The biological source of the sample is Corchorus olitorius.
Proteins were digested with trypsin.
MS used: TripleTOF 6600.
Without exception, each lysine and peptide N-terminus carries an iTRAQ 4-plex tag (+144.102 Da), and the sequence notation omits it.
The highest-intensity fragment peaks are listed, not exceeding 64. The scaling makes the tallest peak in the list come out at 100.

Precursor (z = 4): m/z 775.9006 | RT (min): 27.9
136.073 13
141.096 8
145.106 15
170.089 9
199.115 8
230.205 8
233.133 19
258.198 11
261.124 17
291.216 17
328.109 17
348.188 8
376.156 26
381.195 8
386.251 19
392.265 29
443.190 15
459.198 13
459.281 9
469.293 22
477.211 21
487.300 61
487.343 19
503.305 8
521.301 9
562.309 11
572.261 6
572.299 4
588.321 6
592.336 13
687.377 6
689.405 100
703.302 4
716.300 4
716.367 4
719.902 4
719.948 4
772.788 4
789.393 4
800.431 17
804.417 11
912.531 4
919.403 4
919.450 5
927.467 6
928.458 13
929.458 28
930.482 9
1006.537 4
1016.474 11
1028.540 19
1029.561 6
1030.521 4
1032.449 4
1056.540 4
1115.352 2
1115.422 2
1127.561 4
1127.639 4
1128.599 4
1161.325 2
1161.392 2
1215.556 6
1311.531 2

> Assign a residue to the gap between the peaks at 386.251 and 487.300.
Subtraction gives 101.049, which matches the residue mass of threonine (T) (101.048).

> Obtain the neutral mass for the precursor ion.
It comes to 3099.573 Da, via (m/z − 1.00728) × 4.

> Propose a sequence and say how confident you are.
IQTPTDEVVVPYDTLAPTPDDPAETK
Reliability: 99%

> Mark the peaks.
291.22  y1 +K
392.27  y2 +T
521.30  y3 +E
592.34  y4 +A
689.41  y5 +P
804.42  y6 +D
919.45  y7 +D
1016.47  y8 +P
258.20  b1 +I
386.25  b2 +Q
487.30  b3 +T
800.43  b6 +PTD
929.46  b7 +E
1028.54  b8 +V
1127.64  b9 +V
503.31  y3-H2O
469.29  b3-H2O
230.21  a1
233.13  internal PY-CO
261.12  internal PY
328.11  internal PDD
376.16  internal PYD
136.07  imm Y
145.11  cleaved tag

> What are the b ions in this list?
b1, b2, b3, b6, b7, b8 and b9.

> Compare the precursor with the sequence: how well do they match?
Calculation gives m/z 775.9009, hence an error of -0.3 ppm.